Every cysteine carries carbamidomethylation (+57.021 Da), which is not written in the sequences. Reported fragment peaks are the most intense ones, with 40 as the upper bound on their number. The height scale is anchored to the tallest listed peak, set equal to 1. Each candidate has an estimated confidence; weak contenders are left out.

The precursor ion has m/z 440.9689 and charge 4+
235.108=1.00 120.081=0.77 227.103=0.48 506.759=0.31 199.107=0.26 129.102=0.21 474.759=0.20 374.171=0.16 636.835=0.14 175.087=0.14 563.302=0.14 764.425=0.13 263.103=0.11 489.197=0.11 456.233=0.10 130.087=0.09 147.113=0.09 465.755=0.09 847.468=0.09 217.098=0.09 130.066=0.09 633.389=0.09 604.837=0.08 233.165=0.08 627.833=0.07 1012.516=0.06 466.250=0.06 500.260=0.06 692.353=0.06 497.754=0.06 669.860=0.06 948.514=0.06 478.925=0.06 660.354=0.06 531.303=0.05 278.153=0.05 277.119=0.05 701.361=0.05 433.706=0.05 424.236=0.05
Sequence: DFPEFLTM(ox)MARKMK
Estimated probability: 90%
Other contenders: DFPEFLTMM(ox)ARKMK (confidence 5%)
Modifications: oxidation on M8
Elemental formula: C78H125N19O21S3
Calculated mass: 1759.8460 Da
From protein: Calmodulin isoform X1 (LOC113505800, A0A7E5WVW2)
Observed mass: 1759.846 Da
Order not fixed by the main ion series: D1-F2, A10-K12
Assigned peaks for the leading candidate: {"120.081": "imm(F)", "129.102": "y_1-H2O", "130.087": "y_1-NH3", "147.113": "y_1", "199.107": "PE-CO internal", "227.103": "PE internal", "235.108": "a_2", "263.103": "b_2", "277.119": "EF internal", "278.153": "y_2", "374.171": "FPE internal", "424.236": "y_7-CH4SO^2", "456.233": "y_7^2", "474.759": "y_8-CH4SO^2", "489.197": "b_4", "497.754": "y_8-H2O^2", "500.260": "y_12^3", "506.759": "y_8^2", "531.303": "y_9-CH4SO^2", "563.302": "y_9^2", "604.837": "y_10-CH4SO^2", "627.833": "y_10-H2O^2", "633.389": "y_5", "636.835": "y_10^2", "692.353": "y_11-H2O^2", "701.361": "y_11^2", "764.425": "y_6", "847.468": "y_7-CH4SO", "948.514": "y_8-CH4SO", "1012.516": "y_8"}

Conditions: The sample was sourced from Trichoplusia ni. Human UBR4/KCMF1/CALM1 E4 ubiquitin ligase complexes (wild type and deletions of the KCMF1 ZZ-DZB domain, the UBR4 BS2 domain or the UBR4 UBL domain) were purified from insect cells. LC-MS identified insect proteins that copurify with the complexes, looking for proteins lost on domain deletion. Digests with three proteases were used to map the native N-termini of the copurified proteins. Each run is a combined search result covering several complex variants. Conditions of this sample: strain: High Five cells; material: purified recombinant human UBR4/KCMF1/CALM1 complex with copurified insect proteins; extract: HisTrap affinity and size-exclusion purification. For digestion, Asp-N was used. Fragmentation by HCD; spectra measured on Orbitrap Exploris 480.